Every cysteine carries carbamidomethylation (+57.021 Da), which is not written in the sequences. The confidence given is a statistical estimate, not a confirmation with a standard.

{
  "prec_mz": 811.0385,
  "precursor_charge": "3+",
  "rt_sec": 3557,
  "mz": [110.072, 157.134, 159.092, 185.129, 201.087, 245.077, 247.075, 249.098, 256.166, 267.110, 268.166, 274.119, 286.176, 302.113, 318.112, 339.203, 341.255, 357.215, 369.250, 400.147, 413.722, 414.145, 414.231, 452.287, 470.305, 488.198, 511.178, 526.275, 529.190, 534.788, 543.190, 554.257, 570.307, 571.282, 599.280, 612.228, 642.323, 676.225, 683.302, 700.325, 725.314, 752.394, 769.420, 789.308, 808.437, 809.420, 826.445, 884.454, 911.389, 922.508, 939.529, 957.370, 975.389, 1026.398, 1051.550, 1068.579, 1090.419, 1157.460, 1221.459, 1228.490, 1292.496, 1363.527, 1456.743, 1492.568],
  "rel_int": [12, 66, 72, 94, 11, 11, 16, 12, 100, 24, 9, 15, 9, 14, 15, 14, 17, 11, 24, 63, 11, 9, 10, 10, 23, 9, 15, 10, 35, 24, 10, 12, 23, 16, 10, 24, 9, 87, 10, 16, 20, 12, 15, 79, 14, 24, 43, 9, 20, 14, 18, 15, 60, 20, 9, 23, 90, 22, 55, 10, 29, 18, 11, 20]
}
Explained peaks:
  400.147 y3
  529.190 y4
  676.225 y5
  789.308 y6
  975.389 y7
  488.198 y7^2
  1090.419 y8
  1221.459 y9
  1292.496 y10
  1363.527 y11
  1492.568 y12
  185.129 b2
  256.166 b3
  369.250 b4
  769.420 b8
  826.445 b9
  939.529 b10
  1068.579 b11
  245.077 y2-H2O
  511.178 y4-H2O
  612.228 y5-CH4SO
  725.314 y6-CH4SO
  911.389 y7-CH4SO
  957.370 y7-H2O
  1157.460 y9-CH4SO
  1228.490 y10-CH4SO
  452.287 b5-H2O
  752.394 b8-NH3
  808.437 b9-H2O
  809.420 b9-NH3
  922.508 b10-NH3
  1051.550 b11-NH3
  157.134 a2
  341.255 a4
  201.087 internal EA
  247.075 internal MD
  249.098 internal EH-H2O
  267.110 internal EH
  268.166 internal ALT-H2O
  274.119 internal DW-CO
  286.176 internal ALT
  302.113 internal DW
  318.112 internal AMD
  414.145 internal M[+15.9949]EH
  543.190 internal M[+15.9949]EHE
  110.072 Imm-H
  159.092 Imm-W
Candidate sequences:
1. ALALTGNQGIEAAMDWLM[+15.9949]EHED: very strong
Modifications: oxidation on M18
Mass error: +4.3 ppm
Matched intensity: 85%
Protein match: UBX domain-containing protein 1 (UBXN1, Q04323)
Protein positions: 23-44
Taxon: Homo sapiens
Residues whose order the peaks leave open: A1-L2, T5-Q8, H20-D22

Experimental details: Organism of origin: Homo sapiens. Fragmentation = HCD.